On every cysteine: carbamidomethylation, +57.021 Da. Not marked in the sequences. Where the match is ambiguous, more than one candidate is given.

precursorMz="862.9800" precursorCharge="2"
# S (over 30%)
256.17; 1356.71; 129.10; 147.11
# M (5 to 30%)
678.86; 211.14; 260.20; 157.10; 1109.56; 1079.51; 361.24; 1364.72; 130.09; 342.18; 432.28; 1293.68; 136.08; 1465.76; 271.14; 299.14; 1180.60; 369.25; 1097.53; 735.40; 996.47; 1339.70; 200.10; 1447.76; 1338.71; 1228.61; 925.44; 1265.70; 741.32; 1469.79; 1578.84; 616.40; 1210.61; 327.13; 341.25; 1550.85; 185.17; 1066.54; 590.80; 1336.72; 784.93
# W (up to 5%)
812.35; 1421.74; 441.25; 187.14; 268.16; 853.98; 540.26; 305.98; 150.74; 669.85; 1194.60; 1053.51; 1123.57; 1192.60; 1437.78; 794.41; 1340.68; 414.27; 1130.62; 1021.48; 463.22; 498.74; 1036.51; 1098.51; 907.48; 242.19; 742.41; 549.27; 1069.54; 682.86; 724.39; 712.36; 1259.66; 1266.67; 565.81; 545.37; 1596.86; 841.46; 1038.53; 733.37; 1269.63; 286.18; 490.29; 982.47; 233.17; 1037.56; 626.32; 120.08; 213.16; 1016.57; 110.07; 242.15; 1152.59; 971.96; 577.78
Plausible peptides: {"GVVIPENREDAIATLK": 0.99}
Mods: none
Precursor mass error: -0.8 ppm
Bond coverage: 12 of 15
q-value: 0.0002
Species: Clostridioides difficile
Precursor neutral mass: 1723.945 Da
Residues the ladder does not order: G1-V2, R8-D10
Assigned peaks: y1 = 147.11 | y2 = 260.20 | y3 = 361.24 | y4 = 432.28 | y5 = 545.37 | y6 = 616.40 | y9 = 1016.57 | y10 = 1130.62 | y10^2 = 565.81 | y11 = 1259.66 | y12 = 1356.71 | y12^2 = 678.86 | y13 = 1469.79 | y13^2 = 735.40 | y14^2 = 784.93 | b2 = 157.10 | b3 = 256.17 | b4 = 369.25 | b10 = 1109.56 | b11 = 1180.60 | b11^2 = 590.80 | b12 = 1293.68 | b13 = 1364.72 | b13^2 = 682.86 | b14 = 1465.76 | b15 = 1578.84 | y1-17 = 130.09 | y2-18 = 242.19 | y4-18 = 414.27 | y12-18 = 1338.71 | y12-18^2 = 669.85 | y14-18 = 1550.85 | b14-18 = 1447.76 | b14-18^2 = 724.39 | a2 = 129.10 | a4 = 341.25 | a13 = 1336.72 | a14 = 1437.78 | precursor-18^2 = 853.98 | internal-VI-28 = 185.17 | internal-IP = 211.14 | internal-VI = 213.16 | internal-IAT-18 = 268.16 | internal-IAT = 286.18 | internal-PENRED = 741.32 | y12-18 13C = 1339.70

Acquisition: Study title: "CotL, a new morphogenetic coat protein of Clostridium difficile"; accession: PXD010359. The sample was taken from Clostridioides difficile 630. Conditions of this sample: strain: 630; material: spores; extract: total spore proteins, urea 8 M. For digestion, trypsin was used. Mass spectrometer Q Exactive HF, fragmentation HCD.